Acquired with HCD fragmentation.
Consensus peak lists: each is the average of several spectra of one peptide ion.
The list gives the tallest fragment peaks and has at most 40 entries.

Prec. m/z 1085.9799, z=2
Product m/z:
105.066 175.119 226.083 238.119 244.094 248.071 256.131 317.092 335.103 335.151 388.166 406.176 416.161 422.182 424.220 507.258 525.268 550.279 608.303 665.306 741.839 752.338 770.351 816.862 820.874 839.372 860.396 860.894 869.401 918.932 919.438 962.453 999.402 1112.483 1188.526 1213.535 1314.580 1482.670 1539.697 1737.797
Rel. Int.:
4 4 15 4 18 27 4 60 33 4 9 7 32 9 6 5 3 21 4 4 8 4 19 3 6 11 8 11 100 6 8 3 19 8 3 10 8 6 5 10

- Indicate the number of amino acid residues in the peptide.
  20 residues.

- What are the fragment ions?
  175.119 → y1
238.119 → internal PTG-H2O
248.071 → b2
256.131 → internal PTG
317.092 → b3-H2O
335.103 → b3
335.151 → y2
416.161 → b4-H2O
422.182 → y3
424.220 → internal PTGPA
525.268 → internal PTGPAT
550.279 → y4
665.306 → y5
741.839 → y13++
752.338 → y6
770.351 → y14++
820.874 → y15++
839.372 → y7
860.396 → y16-H2O++
860.894 → y16-NH3++
869.401 → y16++
962.453 → y18++
999.402 → y8
1112.483 → y9
1213.535 → y10
1314.580 → y11
1482.670 → y13
1539.697 → y14
1737.797 → y16

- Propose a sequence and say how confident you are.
  - SC[+57.0215]SVPTGPATTIC[+57.0215]SSDKSC[+57.0215]R - secure